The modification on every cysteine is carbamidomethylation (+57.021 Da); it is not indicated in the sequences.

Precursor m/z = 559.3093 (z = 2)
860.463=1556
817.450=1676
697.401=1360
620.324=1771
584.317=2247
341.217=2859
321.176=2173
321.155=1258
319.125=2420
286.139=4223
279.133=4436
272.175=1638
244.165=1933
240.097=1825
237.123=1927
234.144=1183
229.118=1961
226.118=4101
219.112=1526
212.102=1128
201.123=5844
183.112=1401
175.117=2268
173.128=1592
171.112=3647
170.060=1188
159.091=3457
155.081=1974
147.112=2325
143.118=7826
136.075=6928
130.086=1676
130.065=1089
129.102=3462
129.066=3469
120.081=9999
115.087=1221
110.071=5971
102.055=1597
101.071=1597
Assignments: 129.102 = y1-H2O | 130.086 = y1-NH3 | 143.118 = a2 | 147.112 = y1 | 171.112 = b2 | 234.144 = y2 | 286.139 = b3 | 321.176 = y3 | 620.324 = y6
Possible peptides:
1. GLDLVADISSK [0.99]
Modified residues: none | Elemental formula: C48H84N12O18 | Calculated mass: 1116.6027 Da | Share of listed intensity explained: 25% | Bonds covered: 6 of 10 | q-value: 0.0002 | Source protein: Ig-like domain-containing protein (ENSRNOG00000067766, A0A8I6GL74) | Residues: 62-72 | Residues whose order the peaks leave open: G1-L2, L4-V5, A6-I8

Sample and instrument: Source species: Rattus norvegicus. The study defines the protein composition of scent marks deposited by female rats and compares it with voided urine and clitoral gland extracts to identify the tissue origin of scent proteins. Samples come from Brown Norway and Wistar Han laboratory females and from wild-caught females, and were analysed by label-free quantitative proteomics. Conditions of this sample: method: nanoLC-MS/MS, data-dependent acquisition, label-free. Digest: trypsin.